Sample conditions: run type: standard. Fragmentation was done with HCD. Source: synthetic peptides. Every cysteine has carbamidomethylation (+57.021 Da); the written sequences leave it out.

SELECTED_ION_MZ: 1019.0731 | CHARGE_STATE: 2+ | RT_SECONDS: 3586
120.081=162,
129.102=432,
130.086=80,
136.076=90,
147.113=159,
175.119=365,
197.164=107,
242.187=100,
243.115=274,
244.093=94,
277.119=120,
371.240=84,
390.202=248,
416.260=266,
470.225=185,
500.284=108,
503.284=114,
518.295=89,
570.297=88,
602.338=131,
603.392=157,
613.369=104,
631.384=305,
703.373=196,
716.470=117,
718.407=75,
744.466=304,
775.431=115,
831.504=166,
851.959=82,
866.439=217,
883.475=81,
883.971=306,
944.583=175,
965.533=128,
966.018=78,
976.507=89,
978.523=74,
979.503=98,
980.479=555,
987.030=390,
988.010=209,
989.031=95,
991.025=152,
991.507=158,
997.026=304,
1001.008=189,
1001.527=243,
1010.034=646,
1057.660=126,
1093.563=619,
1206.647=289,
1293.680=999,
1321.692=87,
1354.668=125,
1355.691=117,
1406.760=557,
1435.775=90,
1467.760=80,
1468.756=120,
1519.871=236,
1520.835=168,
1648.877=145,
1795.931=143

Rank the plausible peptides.
KLFELISLLNYTADQIR
Posterior probability: 0.99

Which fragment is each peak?
120.081 -> imm. F; 136.076 -> imm. Y; 175.119 -> y1; 242.187 -> b2; 244.093 -> internal DQ; 277.119 -> internal FE; 371.240 -> b3-H2O; 390.202 -> internal LFE; 416.260 -> y3; 500.284 -> b4-H2O; 503.284 -> internal LFEL; 518.295 -> b4; 613.369 -> b5-H2O; 631.384 -> b5; 703.373 -> y6; 716.470 -> a6; 718.407 -> b12²⁺; 744.466 -> b6; 831.504 -> b7; 866.439 -> y7; 944.583 -> b8; 980.479 -> y8; 1057.660 -> b9; 1093.563 -> y9; 1206.647 -> y10; 1293.680 -> y11; 1406.760 -> y12; 1519.871 -> y13; 1648.877 -> y14; 1795.931 -> y15

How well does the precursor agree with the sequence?
Referenced to the computed m/z of 1019.0726, the error is +0.5 ppm.